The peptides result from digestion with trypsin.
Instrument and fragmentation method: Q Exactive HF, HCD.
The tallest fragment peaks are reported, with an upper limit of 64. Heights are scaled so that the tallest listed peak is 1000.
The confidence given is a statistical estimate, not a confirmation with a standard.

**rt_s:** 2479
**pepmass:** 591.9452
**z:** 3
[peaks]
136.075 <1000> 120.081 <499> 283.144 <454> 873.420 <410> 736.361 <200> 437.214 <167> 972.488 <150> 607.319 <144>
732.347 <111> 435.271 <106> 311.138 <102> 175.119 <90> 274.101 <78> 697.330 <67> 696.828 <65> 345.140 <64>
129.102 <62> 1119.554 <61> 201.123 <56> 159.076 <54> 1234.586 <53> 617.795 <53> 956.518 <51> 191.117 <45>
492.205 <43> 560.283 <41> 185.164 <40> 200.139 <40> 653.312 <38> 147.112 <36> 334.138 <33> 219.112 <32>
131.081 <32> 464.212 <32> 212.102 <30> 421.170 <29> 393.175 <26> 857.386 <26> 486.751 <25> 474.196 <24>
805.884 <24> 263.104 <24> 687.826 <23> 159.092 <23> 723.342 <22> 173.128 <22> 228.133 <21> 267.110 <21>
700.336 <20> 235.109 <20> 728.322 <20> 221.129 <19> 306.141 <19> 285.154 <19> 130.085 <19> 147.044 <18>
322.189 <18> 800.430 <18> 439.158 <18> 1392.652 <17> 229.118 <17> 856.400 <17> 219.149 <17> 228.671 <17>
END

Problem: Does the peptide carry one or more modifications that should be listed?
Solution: The answer is no.

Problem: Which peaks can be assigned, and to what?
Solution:
175.119 → y(1) +R
322.189 → y(2) +F
435.271 → y(3) +L
607.319 → y(5) +GD
736.361 → y(6) +E
873.420 → y(7) +H
437.214 → y(7)++
972.488 → y(8) +V
486.751 → y(8)++
1119.554 → y(9) +F
560.283 → y(9)++
1234.586 → y(10) +D
617.795 → y(10)++
653.312 → y(11)++ +A
1392.652 → y(12) +S
696.828 → y(12)++
732.347 → y(13)++ +A
805.884 → y(14)++ +F
311.138 → b(2) +YF
856.400 → y(7)-NH3
687.826 → y(12)-H2O++
723.342 → y(13)-H2O++
283.144 → a(2)
131.081 → int AS-CO
159.076 → int AS
191.117 → int FA-CO
201.123 → int DL-CO
219.112 → int FA
229.118 → int DL
235.109 → int DF-CO
263.104 → int DF
267.110 → int HE
274.101 → int SAD
334.138 → int ADF
345.140 → int ASAD
421.170 → int SADF
439.158 → int HEGD
120.081 → Imm-F
136.075 → Imm-Y
697.330 → y(12)++ 13C

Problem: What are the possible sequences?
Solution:
  YFASADFVHEGDLFR	99%

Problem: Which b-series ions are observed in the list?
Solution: b2.